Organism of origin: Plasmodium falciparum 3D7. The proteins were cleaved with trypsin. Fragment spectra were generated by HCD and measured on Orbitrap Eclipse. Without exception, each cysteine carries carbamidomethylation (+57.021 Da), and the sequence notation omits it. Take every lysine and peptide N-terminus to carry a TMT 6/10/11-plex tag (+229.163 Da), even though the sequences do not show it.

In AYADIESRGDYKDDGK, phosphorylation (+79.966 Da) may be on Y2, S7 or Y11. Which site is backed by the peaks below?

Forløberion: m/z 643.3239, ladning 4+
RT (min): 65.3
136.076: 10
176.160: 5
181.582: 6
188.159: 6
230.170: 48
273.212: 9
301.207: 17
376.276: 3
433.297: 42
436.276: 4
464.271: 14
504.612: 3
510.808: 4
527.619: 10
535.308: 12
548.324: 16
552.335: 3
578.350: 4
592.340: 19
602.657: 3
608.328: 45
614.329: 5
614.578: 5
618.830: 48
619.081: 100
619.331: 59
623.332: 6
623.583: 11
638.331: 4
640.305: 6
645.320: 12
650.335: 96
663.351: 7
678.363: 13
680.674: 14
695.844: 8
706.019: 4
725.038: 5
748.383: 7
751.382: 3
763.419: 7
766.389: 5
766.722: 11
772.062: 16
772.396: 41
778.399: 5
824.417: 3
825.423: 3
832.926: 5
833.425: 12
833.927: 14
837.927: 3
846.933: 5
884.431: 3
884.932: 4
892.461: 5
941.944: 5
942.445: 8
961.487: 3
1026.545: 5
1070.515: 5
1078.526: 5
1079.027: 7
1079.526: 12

S7 fits y9^3 at 504.612, y6^2 at 592.340 and y8^2 at 678.363; the alternative, Y11, fails to. Localization to S7 is in line with b2 at 464.271, b3 at 535.308 and b4 at 650.335; localization to Y2 is not. Site: S7. Peptide: AYADIES[+79.9663]RGDYKDDGK.

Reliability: 0.99
Peak identities: 376.276 = y1, 433.297 = y2, 548.324 = y3, 663.351 = y4, 510.808 = y5^2, 592.340 = y6^2, 678.363 = y8^2, 504.612 = y9^3, 301.207 = b1, 464.271 = b2, 535.308 = b3, 650.335 = b4, 763.419 = b5, 892.461 = b6, 961.487 = b7-98, 645.320 = b10-98^2, 273.212 = a1, 436.276 = a2, 618.830 = parent-98^4, 751.382 = int DYKD, 136.076 = imm Y, 230.170 = whole tag, 619.081 = parent-98^4 isotope, 619.331 = parent-98^4 2nd isotope